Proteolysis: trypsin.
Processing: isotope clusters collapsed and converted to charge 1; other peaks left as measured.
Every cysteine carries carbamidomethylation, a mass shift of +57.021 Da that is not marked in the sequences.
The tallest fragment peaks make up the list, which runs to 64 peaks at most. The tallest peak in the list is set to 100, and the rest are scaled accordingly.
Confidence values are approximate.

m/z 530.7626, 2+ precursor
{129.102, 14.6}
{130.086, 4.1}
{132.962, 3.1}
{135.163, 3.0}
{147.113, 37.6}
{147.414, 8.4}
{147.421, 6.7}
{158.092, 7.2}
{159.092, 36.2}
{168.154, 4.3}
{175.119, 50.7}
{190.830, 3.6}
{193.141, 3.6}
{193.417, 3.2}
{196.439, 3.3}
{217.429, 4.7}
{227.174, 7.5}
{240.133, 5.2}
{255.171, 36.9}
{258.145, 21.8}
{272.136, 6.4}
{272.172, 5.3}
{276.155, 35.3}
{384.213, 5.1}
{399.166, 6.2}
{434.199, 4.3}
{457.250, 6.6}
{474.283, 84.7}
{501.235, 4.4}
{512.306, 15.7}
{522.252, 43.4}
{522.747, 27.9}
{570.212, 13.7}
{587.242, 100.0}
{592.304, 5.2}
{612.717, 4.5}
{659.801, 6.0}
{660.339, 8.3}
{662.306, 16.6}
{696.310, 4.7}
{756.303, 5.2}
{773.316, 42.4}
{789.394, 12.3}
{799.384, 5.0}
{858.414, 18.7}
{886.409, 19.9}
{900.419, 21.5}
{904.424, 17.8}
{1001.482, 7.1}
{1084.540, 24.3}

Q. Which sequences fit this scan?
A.
1. RDEADWLR [99%]

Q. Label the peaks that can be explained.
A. 175.119 y1 +R | 474.283 y3 +WL | 660.339 y5 +AD | 789.394 y6 +E | 904.424 y7 +D | 272.136 b2 +RD | 587.242 b5 +EAD | 773.316 b6 +W | 886.409 b7 +L | 158.092 y1-NH3 | 457.250 y3-NH3 | 570.212 b5-NH3 | 756.303 b6-NH3 | 858.414 a7 | 522.252 precursor-NH3(2+) | 159.092 imm W

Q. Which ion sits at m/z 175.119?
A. m/z 175.119: y1, the last residue (R), charge 1+.

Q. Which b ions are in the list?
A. b2, b5, b6 and b7.

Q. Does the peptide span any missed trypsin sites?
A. Missed cleavage count: 1; located after R1.

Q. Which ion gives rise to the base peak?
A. The peak at m/z 587.242 is assigned to b5, which represents the first 5 residues (RDEAD), charge 1+.